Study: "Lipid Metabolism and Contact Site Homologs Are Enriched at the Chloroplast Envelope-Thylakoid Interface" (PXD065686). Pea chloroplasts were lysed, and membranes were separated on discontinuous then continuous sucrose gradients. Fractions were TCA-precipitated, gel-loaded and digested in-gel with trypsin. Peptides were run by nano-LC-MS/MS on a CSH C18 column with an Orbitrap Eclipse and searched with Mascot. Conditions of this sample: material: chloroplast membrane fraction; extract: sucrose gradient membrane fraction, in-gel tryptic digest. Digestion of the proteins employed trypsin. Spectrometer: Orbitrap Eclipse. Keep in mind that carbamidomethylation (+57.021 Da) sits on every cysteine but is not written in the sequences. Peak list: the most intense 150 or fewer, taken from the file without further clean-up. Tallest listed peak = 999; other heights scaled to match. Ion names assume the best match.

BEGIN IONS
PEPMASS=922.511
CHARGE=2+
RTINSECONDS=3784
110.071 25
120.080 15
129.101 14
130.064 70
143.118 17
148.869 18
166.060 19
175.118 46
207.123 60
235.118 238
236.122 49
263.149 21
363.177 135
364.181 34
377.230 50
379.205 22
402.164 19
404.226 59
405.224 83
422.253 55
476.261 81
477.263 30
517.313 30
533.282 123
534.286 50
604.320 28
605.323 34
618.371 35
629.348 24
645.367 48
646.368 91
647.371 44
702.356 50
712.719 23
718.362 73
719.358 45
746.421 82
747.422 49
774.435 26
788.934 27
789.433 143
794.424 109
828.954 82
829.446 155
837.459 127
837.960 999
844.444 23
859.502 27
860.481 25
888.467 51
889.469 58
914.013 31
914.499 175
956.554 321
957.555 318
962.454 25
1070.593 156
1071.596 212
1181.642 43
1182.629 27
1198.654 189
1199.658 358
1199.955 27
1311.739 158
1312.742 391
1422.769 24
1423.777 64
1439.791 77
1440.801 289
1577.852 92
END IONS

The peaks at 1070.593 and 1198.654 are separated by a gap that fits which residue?
Subtraction gives 128.061, which matches the residue mass of glutamine (Q) (128.059).

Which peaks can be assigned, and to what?
175.118	y1 +R
404.226	y3 +QT
517.313	y4 +I
645.367	y5 +Q
746.421	y6 +T
859.502	y7 +I
956.554	y8 +P
1070.593	y9 +N
1198.654	y10 +Q
1311.739	y11 +I
1439.791	y12 +Q
788.934	y13(2+) +H
837.459	y14(2+) +P
405.224	b4
533.282	b5 +Q
646.368	b6 +I
774.435	b7 +Q
888.467	b8 +N
1199.658	b11 +PIT
1440.801	b13 +QI
828.954	y14-NH3(2+)
629.348	b6-NH3
1181.642	b11-H2O
1182.629	b11-NH3
1422.769	b13-H2O
1423.777	b13-NH3
143.118	a2
377.230	a4
618.371	a6
860.481	a8
207.123	PH-CO internal
235.118	PH internal
363.177	PHQ internal
476.261	LPHQ internal
604.320	PHQIQ internal
718.362	PHQIQN internal
110.071	H immonium
236.122	PH internal+i
364.181	PHQ internal+i
477.263	LPHQ internal+i
534.286	b5+i
647.371	b6+i
747.422	y6+i
957.555	y8+i

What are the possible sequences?
GLPHQIQNPITQIQTR 99%

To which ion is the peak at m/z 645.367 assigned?
m/z 645.367 is identified as y5, representing the last 5 residues (QIQTR), charge 1+.

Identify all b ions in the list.
b4, b5, b6, b7, b8, b11 and b13.

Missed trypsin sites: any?
None.

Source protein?
SAM domain-containing protein (KIW84_052208, A0A9D4WM32, Pisum sativum), residues 17 to 32; it is shared, with other genes numbering 5.